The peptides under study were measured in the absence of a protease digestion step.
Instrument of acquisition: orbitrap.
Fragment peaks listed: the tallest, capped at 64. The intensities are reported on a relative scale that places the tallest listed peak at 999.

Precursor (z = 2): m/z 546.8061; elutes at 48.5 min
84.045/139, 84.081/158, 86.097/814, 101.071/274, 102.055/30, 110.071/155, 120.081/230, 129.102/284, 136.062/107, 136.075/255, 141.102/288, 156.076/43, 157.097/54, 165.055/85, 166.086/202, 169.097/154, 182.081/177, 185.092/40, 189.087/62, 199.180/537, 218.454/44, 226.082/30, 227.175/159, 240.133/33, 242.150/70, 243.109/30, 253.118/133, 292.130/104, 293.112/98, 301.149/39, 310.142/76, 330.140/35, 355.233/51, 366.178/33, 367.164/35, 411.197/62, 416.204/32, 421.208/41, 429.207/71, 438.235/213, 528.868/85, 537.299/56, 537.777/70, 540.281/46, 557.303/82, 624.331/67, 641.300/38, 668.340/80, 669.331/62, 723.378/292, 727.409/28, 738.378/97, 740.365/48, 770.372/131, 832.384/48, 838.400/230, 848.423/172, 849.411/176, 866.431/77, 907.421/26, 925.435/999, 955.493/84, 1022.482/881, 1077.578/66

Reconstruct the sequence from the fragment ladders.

The precursor m/z of 546.8061 at charge 2+ translates to a neutral mass of 1091.598 Da.

y ions read from the C-terminal end; the starting point is water plus a proton (19.018):
y1 182.081: +163.063 = Y
y2 310.142: +128.061 = Q
y3 438.235: +128.093 = K
y4 537.299: +99.064 = V
y5 624.331: +87.032 = S
y6 738.378: +114.047 = N
y7 866.431: +128.053 = Q
The last y ion falls 226.17 short of MH+, which corresponds to maybe L/I + L/I

b series from the N-terminal end, starting value H+ (1.007):
b2 227.175: +226.168 = maybe L/I + L/I
b3 355.233: +128.058 = Q

That gives [226.168]QNSVKQY; these steps do not settle the rest.

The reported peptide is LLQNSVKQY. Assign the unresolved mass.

LL accounts for the 226.168 gap (calc. 226.168).
Peptide mass: 1091.598 Da (calculated).

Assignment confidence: 99%
Peak labels: 182.081 (y1 +Y), 310.142 (y2 +Q), 438.235 (y3 +K), 537.299 (y4 +V), 624.331 (y5 +S), 738.378 (y6 +N), 866.431 (y7 +Q), 227.175 (b2 +LL), 355.233 (b3 +Q), 292.130 (y2-H2O), 293.112 (y2-NH3), 421.208 (y3-NH3), 848.423 (y7-H2O), 849.411 (y7-NH3), 199.180 (a2), 301.149 (int NSV), 330.140 (int QNS), 429.207 (int QNSV), 84.045 (Q-NH3 immonium), 84.081 (K-NH3 immonium), 86.097 (L/I immonium), 101.071 (Q immonium), 136.075 (Y immonium)